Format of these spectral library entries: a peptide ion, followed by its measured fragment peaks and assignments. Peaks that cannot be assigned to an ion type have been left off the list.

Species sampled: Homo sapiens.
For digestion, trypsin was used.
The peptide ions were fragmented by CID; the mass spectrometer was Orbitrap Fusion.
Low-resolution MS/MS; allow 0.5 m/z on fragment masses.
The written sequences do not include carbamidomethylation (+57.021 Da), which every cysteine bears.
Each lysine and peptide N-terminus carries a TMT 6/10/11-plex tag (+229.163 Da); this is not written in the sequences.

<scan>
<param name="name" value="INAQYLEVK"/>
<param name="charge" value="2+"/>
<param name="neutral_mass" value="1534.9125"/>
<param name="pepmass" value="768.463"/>
<mzs>1079.44 880.47 820.31 819.31 759.65 717.63 656.36 604.54 475.43 457.33 376.37 343.32</mzs>
<intensities>17 35 13 23 100 39 24 27 30 18 38 15</intensities>
<ion>"y7" "y5" "b5 M+1" "b5" "precursor-H2O²⁺" "y4" "b4" "y3" "y2" "b2" "y1" "b1"</ion>
</scan>
Confidence in the match: near certain, 99%